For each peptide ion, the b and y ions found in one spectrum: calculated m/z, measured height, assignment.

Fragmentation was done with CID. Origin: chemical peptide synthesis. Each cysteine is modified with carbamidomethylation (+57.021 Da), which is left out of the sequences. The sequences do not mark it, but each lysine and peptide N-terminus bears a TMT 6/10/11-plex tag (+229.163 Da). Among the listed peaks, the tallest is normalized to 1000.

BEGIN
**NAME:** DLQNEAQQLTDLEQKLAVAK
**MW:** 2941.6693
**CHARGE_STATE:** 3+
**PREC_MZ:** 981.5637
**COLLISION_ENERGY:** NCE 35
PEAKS
345.197 (150) "b1"
376.276 (80) "y1"
447.313 (80) "y2"
458.281 (30) "b2"
544.384 (20) "y6^2+"
546.381 (60) "y3"
586.340 (40) "b3"
608.413 (90) "y7^2+"
617.418 (90) "y4"
672.934 (30) "y8^2+"
700.383 (30) "b4"
729.476 (350) "y9^2+"
730.502 (90) "y5"
786.990 (40) "y10^2+"
829.425 (80) "b5"
837.514 (90) "y11^2+"
894.056 (50) "y12^2+"
900.462 (60) "b6"
958.085 (40) "y13^2+"
1022.114 (30) "y14^2+"
1028.521 (40) "b7"
1057.633 (100) "y15^2+"
1087.760 (40) "y6"
1107.094 (120) "b15^2+"
1122.154 (50) "y16^2+"
1156.580 (40) "b8"
1163.636 (160) "b16^2+"
1179.176 (70) "y17^2+"
1199.155 (180) "b17^2+"
1215.819 (20) "y7"
1243.205 (30) "y18^2+"
1248.689 (90) "b18^2+"
1269.664 (40) "b9"
1284.208 (120) "b19^2+"
1299.747 (1000) "y19^2+"
1344.861 (30) "y8"
1370.711 (20) "b10"
1457.946 (30) "y9"
1485.738 (140) "b11"
1572.973 (20) "y10"
1598.822 (10) "b12"
1674.020 (30) "y11"
1727.865 (40) "b13"
1787.104 (10) "y12"
END

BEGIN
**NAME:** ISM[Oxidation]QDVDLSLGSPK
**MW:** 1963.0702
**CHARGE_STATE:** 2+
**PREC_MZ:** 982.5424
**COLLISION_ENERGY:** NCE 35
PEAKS
343.254 (110) "b1"
376.276 (120) "y1"
430.286 (80) "b2"
473.328 (830) "y2"
560.361 (130) "y3"
577.322 (30) "b3"
617.382 (400) "y4"
705.380 (40) "b4"
730.466 (230) "y5"
817.498 (340) "y6"
820.407 (360) "b5"
919.476 (120) "b6"
930.582 (1000) "y7"
1034.503 (600) "b7"
1045.609 (240) "y8"
1144.677 (570) "y9"
1147.587 (180) "b8"
1234.619 (100) "b9"
1259.704 (120) "y10"
1347.703 (90) "b10"
1387.763 (60) "y11"
1404.724 (90) "b11"
1491.756 (200) "b12"
1534.798 (10) "y12"
1588.809 (10) "b13"
1621.830 (100) "y13"
END

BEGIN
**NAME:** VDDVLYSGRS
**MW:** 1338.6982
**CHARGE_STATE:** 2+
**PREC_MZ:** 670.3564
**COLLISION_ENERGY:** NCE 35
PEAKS
285.138 (10) "y5^2+"
319.172 (20) "y3"
329.239 (90) "b1"
406.204 (30) "y4"
444.266 (370) "b2"
559.292 (1000) "b3"
569.268 (70) "y5"
617.835 (200) "b9^2+"
658.361 (110) "b4"
682.352 (80) "y6"
771.445 (400) "b5"
781.420 (850) "y7"
896.447 (370) "y8"
934.508 (230) "b6"
1011.474 (180) "y9"
1021.540 (70) "b7"
1078.562 (50) "b8"
END

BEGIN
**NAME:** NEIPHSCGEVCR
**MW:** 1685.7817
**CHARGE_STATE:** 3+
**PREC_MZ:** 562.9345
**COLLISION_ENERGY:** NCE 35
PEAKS
175.119 (20) "y1"
335.150 (30) "y2"
344.213 (30) "b1"
390.660 (20) "y6^2+"
410.729 (420) "b5^2+"
434.218 (170) "y3"
454.245 (340) "b6^2+"
473.256 (600) "b2"
502.705 (160) "y8^2+"
534.261 (180) "b7^2+"
551.232 (430) "y9^2+"
586.340 (1000) "b3"
607.774 (120) "y10^2+"
620.282 (320) "y5"
627.293 (120) "b9^2+"
672.295 (20) "y11^2+"
676.827 (110) "b10^2+"
683.393 (80) "b4"
756.842 (80) "b11^2+"
780.313 (400) "y6"
820.451 (50) "b5"
867.345 (580) "y7"
1004.404 (80) "y8"
1101.456 (60) "y9"
END

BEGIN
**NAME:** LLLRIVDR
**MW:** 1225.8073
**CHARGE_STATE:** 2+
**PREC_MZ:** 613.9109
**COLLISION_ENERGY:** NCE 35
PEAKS
175.119 (80) "y1"
343.254 (20) "b1"
456.338 (20) "b2"
469.342 (10) "b6^2+"
502.298 (20) "y4"
526.855 (350) "b7^2+"
569.422 (30) "b3"
725.523 (20) "b4"
884.568 (10) "y7"
937.676 (30) "b6"
1052.703 (1000) "b7"
END

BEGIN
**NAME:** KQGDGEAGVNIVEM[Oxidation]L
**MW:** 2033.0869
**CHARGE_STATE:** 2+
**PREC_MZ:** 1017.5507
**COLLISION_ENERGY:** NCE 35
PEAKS
507.248 (14) "y4"
572.822 (27) "b7^2+"
587.428 (54) "b1"
601.333 (68) "b8^2+"
650.867 (135) "b9^2+"
707.888 (473) "b10^2+"
715.487 (41) "b2"
734.375 (27) "y6"
764.430 (811) "b11^2+"
772.508 (27) "b3"
813.964 (487) "b12^2+"
833.444 (14) "y7"
878.486 (1000) "b13^2+"
887.535 (743) "b4"
890.465 (14) "y8"
944.557 (27) "b5"
952.003 (500) "b14^2+"
961.502 (95) "y9"
1073.599 (162) "b6"
1144.636 (122) "b7"
1147.566 (135) "y11"
1201.658 (68) "b8"
1300.726 (216) "b9"
1414.769 (81) "b10"
1527.853 (122) "b11"
1626.922 (108) "b12"
1755.964 (27) "b13"
END

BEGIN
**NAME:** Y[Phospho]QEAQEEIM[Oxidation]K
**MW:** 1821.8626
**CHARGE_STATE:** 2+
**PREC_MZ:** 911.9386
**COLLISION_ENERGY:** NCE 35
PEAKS
376.276 (560) "y1"
473.200 (290) "b1"
511.773 (10) "y6^2+"
523.311 (350) "y2"
601.258 (250) "b2"
636.395 (430) "y3"
730.301 (860) "b3"
765.438 (460) "y4"
801.338 (690) "b4"
894.480 (1000) "y5"
929.397 (570) "b5"
1022.539 (170) "y6"
1058.439 (580) "b6"
1093.576 (500) "y7"
1187.482 (860) "b7"
1222.619 (140) "y8"
1300.566 (670) "b8"
1350.677 (210) "y9"
1447.601 (270) "b9"
END

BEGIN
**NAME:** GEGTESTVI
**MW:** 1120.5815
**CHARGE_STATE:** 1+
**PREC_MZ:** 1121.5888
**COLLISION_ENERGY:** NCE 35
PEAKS
416.234 (90) "b2"
473.256 (40) "b3"
574.303 (100) "b4"
703.346 (390) "b5"
790.378 (260) "b6"
891.426 (610) "b7"
990.494 (1000) "b8"
END

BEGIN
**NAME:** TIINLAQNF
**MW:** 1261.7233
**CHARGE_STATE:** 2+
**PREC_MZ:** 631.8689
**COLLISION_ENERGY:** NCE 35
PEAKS
280.129 (323) "y2"
408.188 (226) "y3"
444.302 (81) "b2"
479.225 (194) "y4"
557.386 (306) "b3"
592.309 (81) "y5"
671.429 (226) "b4"
706.352 (145) "y6"
784.513 (629) "b5"
819.436 (32) "y7"
855.550 (1000) "b6"
983.609 (855) "b7"
1097.652 (32) "b8"
END

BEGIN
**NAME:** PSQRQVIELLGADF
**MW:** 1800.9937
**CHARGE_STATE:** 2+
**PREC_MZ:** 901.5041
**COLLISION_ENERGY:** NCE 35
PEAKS
519.817 (30) "b7^2+"
522.256 (10) "y5"
542.314 (10) "b3"
584.338 (170) "b8^2+"
640.880 (270) "b9^2+"
697.422 (230) "b10^2+"
698.415 (50) "b4"
725.933 (270) "b11^2+"
761.451 (210) "b12^2+"
818.965 (1000) "b13^2+"
826.473 (20) "b5"
925.542 (30) "b6"
1038.626 (50) "b7"
1167.668 (60) "b8"
1280.752 (50) "b9"
1393.836 (30) "b10"
END

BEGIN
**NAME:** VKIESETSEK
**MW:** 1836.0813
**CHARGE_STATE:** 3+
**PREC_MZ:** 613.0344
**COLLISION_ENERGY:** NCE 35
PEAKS
329.239 (140) "b1"
343.752 (160) "b2^2+"
376.276 (300) "y1"
400.294 (160) "b3^2+"
464.815 (1000) "b4^2+"
505.318 (140) "y2"
508.331 (180) "b5^2+"
572.853 (780) "b6^2+"
592.350 (380) "y3"
623.376 (160) "b7^2+"
666.892 (160) "b8^2+"
686.497 (40) "b2"
693.398 (400) "y4"
731.414 (320) "b9^2+"
754.932 (400) "y9^2+"
799.581 (20) "b3"
822.441 (140) "y5"
909.473 (460) "y6"
928.623 (60) "b4"
1038.515 (120) "y7"
1144.698 (40) "b6"
1151.599 (60) "y8"
END